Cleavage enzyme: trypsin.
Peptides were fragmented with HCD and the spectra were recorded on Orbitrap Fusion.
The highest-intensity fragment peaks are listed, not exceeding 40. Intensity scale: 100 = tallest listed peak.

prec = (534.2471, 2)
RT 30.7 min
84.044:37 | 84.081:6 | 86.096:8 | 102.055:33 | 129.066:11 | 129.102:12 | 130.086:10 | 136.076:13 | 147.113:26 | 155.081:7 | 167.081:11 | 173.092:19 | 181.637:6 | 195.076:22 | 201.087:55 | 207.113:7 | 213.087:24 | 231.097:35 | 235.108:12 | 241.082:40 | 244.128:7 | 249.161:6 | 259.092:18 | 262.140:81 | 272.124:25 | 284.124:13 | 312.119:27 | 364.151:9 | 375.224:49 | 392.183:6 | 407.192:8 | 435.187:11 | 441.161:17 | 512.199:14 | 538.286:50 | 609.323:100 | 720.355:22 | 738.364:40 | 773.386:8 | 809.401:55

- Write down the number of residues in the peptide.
  9 residues long.

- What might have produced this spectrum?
  EEAEAYIDK
Assignment confidence: 99%

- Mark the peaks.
  147.11 (y1) | 262.14 (y2) | 375.22 (y3) | 538.29 (y4) | 609.32 (y5) | 738.36 (y6) | 809.40 (y7) | 259.09 (b2) | 129.10 (y1-H2O) | 130.09 (y1-NH3) | 244.13 (y2-H2O) | 720.36 (y6-H2O) | 241.08 (b2-H2O) | 312.12 (b3-H2O) | 441.16 (b4-H2O) | 512.20 (b5-H2O) | 102.06 (a1) | 231.10 (a2) | 173.09 (int(EA-CO)) | 201.09 (int(EA)) | 207.11 (int(AY-CO)) | 235.11 (int(AY)) | 272.12 (int(AEA)) | 364.15 (int(EAY)) | 392.18 (int(YID)) | 435.19 (int(AEAY)) | 84.04 (immonium E-H2O) | 84.08 (immonium K-NH3) | 86.10 (immonium L/I) | 136.08 (immonium Y)